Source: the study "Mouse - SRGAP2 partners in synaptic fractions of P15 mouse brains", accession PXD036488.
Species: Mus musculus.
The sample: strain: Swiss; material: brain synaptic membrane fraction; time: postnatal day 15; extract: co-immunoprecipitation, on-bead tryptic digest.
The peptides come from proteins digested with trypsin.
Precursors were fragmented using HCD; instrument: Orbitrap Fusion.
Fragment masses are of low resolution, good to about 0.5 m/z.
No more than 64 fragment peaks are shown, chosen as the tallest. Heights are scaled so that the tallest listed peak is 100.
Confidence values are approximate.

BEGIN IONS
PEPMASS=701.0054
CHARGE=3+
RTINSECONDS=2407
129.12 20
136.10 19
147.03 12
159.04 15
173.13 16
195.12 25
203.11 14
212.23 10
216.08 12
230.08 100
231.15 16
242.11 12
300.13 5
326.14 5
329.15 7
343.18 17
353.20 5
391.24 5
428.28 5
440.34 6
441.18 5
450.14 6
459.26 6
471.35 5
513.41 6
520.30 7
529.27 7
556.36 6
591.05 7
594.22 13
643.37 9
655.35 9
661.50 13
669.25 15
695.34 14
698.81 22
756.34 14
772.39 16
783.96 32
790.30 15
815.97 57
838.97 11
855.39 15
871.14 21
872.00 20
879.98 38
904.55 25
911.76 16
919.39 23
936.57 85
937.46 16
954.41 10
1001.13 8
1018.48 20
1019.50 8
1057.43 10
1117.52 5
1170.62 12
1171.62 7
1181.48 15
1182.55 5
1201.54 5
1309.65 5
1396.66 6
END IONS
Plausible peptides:
1) TQLQSFSQYVENRPEM(ox)K	98%
Intensity explained: 57% | Bond coverage: 13 of 16 | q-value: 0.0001 | Species: Mus musculus | Precursor neutral mass: 2099.994 Da | Stretches of unproven order: T1-Q2, S5-F6, N12-R13
Peak annotations: 129.12 = y1-H2O, 136.10 = Imm-Y, 147.03 = y1, 212.23 = y3^2+, 230.08 = b2, 326.14 = b3-NH3, 343.18 = b3, 353.20 = b6^2+, 471.35 = b4, 520.30 = y4, 655.35 = y10^2+, 695.34 = precursor-H2O^3+, 698.81 = y11^2+, 772.39 = y12^2+ or y6-H2O, 790.30 = y6, 815.97 = y13^2+, 879.98 = y14^2+, 904.55 = b15^2+, 919.39 = y7, 936.57 = y15^2+, 1018.48 = y8, 1019.50 = y8 isotope, 1181.48 = y9, 1182.55 = b10, 1309.65 = y10, 1396.66 = y11